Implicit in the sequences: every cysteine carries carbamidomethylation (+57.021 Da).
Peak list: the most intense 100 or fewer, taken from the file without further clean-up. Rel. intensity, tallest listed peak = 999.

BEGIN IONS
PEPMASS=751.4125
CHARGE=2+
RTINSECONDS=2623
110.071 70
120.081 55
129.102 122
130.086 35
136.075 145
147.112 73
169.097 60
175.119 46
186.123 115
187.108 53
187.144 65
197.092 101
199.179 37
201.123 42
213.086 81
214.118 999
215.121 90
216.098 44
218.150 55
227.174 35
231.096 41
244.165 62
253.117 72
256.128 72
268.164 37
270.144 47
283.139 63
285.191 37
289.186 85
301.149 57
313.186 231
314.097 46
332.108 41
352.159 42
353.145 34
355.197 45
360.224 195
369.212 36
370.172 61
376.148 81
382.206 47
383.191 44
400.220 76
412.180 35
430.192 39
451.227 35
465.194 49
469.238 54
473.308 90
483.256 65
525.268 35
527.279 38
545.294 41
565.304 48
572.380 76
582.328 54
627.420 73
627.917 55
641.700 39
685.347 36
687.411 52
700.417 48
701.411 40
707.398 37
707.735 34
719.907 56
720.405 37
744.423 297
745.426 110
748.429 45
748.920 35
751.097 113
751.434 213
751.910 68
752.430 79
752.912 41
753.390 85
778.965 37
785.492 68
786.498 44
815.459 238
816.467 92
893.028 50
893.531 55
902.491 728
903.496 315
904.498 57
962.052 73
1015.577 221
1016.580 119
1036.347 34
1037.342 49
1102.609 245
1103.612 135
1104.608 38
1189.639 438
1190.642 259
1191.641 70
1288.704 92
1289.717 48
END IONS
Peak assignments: 129.102: y1-H2O, 130.086: y1-NH3, 147.112: y1, 169.097: internal VS-H2O, 186.123: a2, 187.108: internal VS, 197.092: b2-NH3, 201.123: y2-NH3, 214.118: b2, 215.121: b2 M+1, 216.098: internal SAG, 218.150: y2, 283.139: internal NVS-H2O, 285.191: a3, 289.186: y3, 301.149: internal NVS, 313.186: b3, 360.224: y4, 382.206: b4-H2O, 383.191: b4-NH3, 400.220: b4, 469.238: b5-H2O, 473.308: y5, 572.380: y6, 582.328: b6-H2O, 744.423: y8, 745.426: y8 M+1, 815.459: y9, 816.467: y9 M+1, 902.491: y10, 903.496: y10 M+1, 904.498: y10 M+2, 1015.577: y11, 1016.580: y11 M+1, 1102.609: y12, 1103.612: y12 M+1, 1104.608: y12 M+2, 1189.639: y13, 1190.642: y13 M+1, 1191.641: y13 M+2, 1288.704: y14, 1289.717: y14 M+1
ID: VNVSSISAGDVIAAAK
Match confidence: secure
PTMs: none | Calculated monoisotopic mass: 1500.8148 Da | Mass error: -2.9 ppm | Protein: Dihydropyrimidinase-related protein 5 (DPYSL5, Q9BPU6) | Residues: 246-261 | Order not shown by the fragments: V1-N2, G9-D10

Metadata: Material from Homo sapiens was analysed. Ion dissociation was performed by HCD.